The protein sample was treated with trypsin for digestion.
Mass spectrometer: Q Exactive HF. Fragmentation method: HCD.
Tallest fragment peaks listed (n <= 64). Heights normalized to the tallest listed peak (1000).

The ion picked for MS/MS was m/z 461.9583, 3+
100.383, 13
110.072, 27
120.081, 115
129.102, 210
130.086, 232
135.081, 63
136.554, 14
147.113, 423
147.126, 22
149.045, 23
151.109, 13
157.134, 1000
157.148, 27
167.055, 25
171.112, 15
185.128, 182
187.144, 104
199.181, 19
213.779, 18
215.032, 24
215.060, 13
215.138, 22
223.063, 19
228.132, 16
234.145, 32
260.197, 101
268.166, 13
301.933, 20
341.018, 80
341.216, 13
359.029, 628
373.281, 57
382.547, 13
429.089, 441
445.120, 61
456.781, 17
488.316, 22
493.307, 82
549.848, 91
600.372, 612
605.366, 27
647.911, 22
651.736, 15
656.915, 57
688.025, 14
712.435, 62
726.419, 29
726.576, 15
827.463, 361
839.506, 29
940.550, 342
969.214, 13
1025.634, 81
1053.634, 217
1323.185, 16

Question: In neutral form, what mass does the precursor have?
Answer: 1382.853 Da, found by subtracting 1.00728 from the m/z and multiplying the difference by 3.

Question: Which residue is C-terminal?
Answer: The residue is lysine (K).

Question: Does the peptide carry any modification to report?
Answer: The answer is no.

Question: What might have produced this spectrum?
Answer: AITILRIDDLIK, probability 0.99

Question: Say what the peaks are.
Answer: 157.134 = a2; 600.372 = y10 2+; 147.113 = y1; 130.086 = y1-NH3; 129.102 = y1-H2O; 185.128 = b2; 187.144 = y3 2+; 260.197 = y2; 549.848 = y9 2+; 493.307 = y8 2+; 373.281 = y3; 656.915 = y11 2+; 215.138 = internal IT; 647.911 = y11-H2O 2+; 268.166 = b3-H2O

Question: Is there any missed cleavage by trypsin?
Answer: Missed sites: 1, after R6.

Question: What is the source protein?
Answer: T-complex protein 1 subunit alpha (Tcp1, P11983), residues 521 to 532.

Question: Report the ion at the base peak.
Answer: m/z 157.134, ion a2, the first 2 residues (AI), charge 1+, minus CO.